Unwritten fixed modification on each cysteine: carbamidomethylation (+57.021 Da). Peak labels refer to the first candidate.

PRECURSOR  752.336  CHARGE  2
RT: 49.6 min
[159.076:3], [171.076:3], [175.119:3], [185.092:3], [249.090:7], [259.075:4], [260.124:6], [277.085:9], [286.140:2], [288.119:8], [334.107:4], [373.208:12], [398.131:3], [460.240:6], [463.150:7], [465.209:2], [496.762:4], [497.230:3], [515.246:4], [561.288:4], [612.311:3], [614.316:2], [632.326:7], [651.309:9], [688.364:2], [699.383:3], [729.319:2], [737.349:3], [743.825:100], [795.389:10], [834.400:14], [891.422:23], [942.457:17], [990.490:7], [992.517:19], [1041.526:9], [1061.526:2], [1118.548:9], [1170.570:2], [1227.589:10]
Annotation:
185.09: int(SP)
249.09: a2
259.08: b2-H2O
260.12: int(ATS)
277.09: b2
286.14: int(GEV)
334.11: b3
373.21: y3
460.24: y4
463.15: b4
561.29: y5
614.32: y6-H2O
632.33: y6
743.83: precursor-NH3++
795.39: y7
942.46: y8
1041.53: y9
1170.57: y10
1227.59: y11
Peptide matches:
1) M[Oxidation]EGEVFYATSPEK (99%)
Elemental formula: C66H98N14O24S
Calculated monoisotopic mass: 1502.6599 Da
Matched intensity: 64%
Species: Homo sapiens
Termini: one end was not made by the enzyme

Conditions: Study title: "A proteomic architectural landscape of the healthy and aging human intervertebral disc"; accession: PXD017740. Origin (species): Homo sapiens. Proteolysis was carried out with trypsin. Run on Orbitrap Fusion Lumos, fragmented with HCD.